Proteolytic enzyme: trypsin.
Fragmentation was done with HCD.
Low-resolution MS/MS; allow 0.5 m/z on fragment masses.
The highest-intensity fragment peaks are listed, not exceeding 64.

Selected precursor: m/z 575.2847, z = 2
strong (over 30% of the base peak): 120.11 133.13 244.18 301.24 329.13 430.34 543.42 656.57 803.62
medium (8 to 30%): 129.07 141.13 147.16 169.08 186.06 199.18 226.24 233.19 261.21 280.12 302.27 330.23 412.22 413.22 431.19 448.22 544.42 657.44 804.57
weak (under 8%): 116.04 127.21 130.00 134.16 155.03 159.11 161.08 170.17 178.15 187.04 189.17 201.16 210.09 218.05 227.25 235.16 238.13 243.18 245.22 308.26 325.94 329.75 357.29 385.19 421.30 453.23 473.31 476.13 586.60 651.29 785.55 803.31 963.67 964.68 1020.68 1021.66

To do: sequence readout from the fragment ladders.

The precursor sits at m/z 575.2847 with charge 2+, so the neutral mass is 1148.555 Da.

In the y series, reading runs from the C-terminus and begins at water plus a proton (19.018):
y1 147.16: +128.14 = K/Q
y2 244.18: +97.02 = P
y3 301.24: +57.06 = G
y4 430.34: +129.10 = E
y5 543.42: +113.08 = L/I
y6 656.57: +113.15 = L/I
y7 803.62: +147.05 = F
y8 963.67: +160.05 = C(+57.02)
y9 1020.68: +57.01 = G
From the final y ion to the whole peptide (MH+): 128.88 = E

The peptide EGC(+57.02)FLLEGPK is the match, with a theoretical mass of 1148.554 Da. Note that the steps do not separate L from I or K from Q.

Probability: 0.99
Marked peaks: 120.11 (immonium F), 147.16 (y(1)+), 159.11 (a(2)+), 169.08 (b(2)-H2O+), 226.24 (y(2)-H2O+), 244.18 (y(2)+), 301.24 (y(3)+), 329.13 (b(3)-H2O+ or y(6)++), 412.22 (y(4)-H2O+), 430.34 (y(4)+), 431.19 (y(4)+ iso1), 543.42 (y(5)+), 544.42 (y(5)+ iso1), 656.57 (y(6)+), 657.44 (y(6)+ iso1), 785.55 (y(7)-H2O+), 803.62 (y(7)+), 804.57 (y(7)+ iso1), 963.67 (y(8)+), 1020.68 (y(9)+), 1021.66 (y(9)+ iso1)